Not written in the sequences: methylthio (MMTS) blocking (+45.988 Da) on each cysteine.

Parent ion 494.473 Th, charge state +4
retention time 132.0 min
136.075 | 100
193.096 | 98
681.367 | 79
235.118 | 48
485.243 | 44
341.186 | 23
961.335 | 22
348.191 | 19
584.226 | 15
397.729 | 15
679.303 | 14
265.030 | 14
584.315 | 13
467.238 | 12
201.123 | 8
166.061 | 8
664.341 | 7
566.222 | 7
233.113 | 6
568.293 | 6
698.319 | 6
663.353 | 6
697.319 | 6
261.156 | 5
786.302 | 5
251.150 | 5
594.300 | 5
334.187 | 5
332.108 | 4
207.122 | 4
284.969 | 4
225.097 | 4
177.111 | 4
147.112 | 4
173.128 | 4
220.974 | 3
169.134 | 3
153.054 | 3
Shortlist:
1. GYPHLCSICDLPVHSNK	confident
Chemical formula: C84H131N23O24S4; Cleavages seen: 8 of 16; Protein match: Matrin-3 (MATR3, P43243); Position in protein: 288-304; Precursor neutral mass: 1973.863 Da; Order taken from the database: G1-L5, C6-D10
Peak assignments:
136.075: imm. Y
147.112: y1
173.128: internal SI-CO
193.096: a2
201.123: internal SI
207.122: internal PH-CO
225.097: internal HS
235.118: internal PH
251.150: internal HL
261.156: y2
265.030: internal CD
334.187: internal PVH
341.186: y6^2
348.191: y3
397.729: y7^2
467.238: y4-H2O
485.243: y4
568.293: b5
584.315: y5
663.353: y6-H2O
664.341: y6-NH3
681.367: y6
697.319: internal PHLCSI
786.302: b7-H2O

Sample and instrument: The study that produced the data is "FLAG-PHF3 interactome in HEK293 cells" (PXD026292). organism=Homo sapiens. enzyme=trypsin. Fragmentation by HCD; spectra measured on Q Exactive.